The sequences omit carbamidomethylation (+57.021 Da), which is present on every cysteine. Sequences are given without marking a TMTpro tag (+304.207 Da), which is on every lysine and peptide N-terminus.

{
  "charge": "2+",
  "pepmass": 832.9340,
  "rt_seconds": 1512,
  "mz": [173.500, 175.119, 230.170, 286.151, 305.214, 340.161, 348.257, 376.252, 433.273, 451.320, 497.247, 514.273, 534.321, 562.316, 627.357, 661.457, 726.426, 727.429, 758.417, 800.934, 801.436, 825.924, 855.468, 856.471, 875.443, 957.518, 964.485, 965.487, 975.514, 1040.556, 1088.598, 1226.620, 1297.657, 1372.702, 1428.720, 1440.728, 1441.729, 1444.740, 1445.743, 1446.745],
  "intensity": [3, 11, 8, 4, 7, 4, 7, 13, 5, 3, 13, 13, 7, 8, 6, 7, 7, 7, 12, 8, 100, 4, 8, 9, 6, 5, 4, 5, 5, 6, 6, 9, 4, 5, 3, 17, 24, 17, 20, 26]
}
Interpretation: AGEM[Oxidation]TEVLPNQR, probability 99%
Modified residues: oxidation on M4 | Molecular formula: C63[13C]7H118N18[15N]2O24S | Monoisotopic mass: 1663.8524 Da | Bond coverage: 8 of 11 | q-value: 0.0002 | Observed mass: 1663.853 Da
Ion assignments:
175.119	y1
514.273	y4
627.357	y5
726.426	y6
855.468	y7
376.252	b1
433.273	b2
562.316	b3
286.151	y2-NH3
497.247	y4-NH3
875.443	b6-CH4SO
348.257	a1
534.321	a3
800.934	precursor-CH4SO^2+
340.161	PNQ internal
305.214	tag ion
856.471	y7 iso1

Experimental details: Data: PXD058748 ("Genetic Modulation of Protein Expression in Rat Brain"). The sample originates from Rattus norvegicus. Recorded for this sample: material: whole brain. For digestion, trypsin was used. Instrument and fragmentation method: Orbitrap Fusion, HCD.